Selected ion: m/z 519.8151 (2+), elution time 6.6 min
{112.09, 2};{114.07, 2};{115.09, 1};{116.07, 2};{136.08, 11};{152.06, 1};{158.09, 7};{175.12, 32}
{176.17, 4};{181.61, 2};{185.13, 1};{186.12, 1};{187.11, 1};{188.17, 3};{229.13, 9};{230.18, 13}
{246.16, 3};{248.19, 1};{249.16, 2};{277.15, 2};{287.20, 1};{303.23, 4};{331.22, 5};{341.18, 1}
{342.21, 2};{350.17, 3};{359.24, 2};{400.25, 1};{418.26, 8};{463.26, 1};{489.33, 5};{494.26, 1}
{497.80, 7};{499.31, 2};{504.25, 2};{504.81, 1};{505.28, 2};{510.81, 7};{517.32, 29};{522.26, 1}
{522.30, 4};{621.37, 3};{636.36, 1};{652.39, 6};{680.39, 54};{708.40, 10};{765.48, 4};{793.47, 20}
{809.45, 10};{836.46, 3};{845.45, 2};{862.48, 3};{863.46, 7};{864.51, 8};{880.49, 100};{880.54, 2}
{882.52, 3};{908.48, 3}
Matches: {"[+229.1629]-TSVYIAR": "secure, 99%"}
Precursor mass error: +8.1 ppm
Bond coverage: 6 of 6
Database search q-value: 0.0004
Taxon: Escherichia coli
Neutral mass: 1037.616 Da
Cleavage: one end was not made by the enzyme
Order taken from the database: none
Peak identities: {"y1": 175.12, "y2": 246.16, "y3": 359.24, "y4": 522.30, "y5": 621.37, "y6": 708.40, "b1": 331.22, "b2": 418.26, "b3": 517.32, "b4": 680.39, "b5": 793.47, "b6": 864.51, "y1-NH3": 158.09, "y2-NH3": 229.13, "y3-NH3": 342.21, "y4-NH3": 505.28, "b2-H2O": 400.25, "b3-H2O": 499.31, "a3": 489.33, "a4": 652.39, "a5": 765.48, "precursor-H2O^2": 510.81, "int(IA)": 185.13, "int(SV)": 187.11, "int(YI-CO)": 249.16, "int(YI)": 277.15, "int(SVY)": 350.17, "int(SVYI)": 463.26, "imm R-NH3": 112.09, "imm Y": 136.08}

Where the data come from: Organism(s): Escherichia coli. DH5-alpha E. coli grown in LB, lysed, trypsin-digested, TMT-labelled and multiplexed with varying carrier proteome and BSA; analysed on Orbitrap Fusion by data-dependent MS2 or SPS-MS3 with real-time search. The proteins underwent trypsin digestion. Instrument used: Orbitrap Fusion. Fragmentation used: HCD.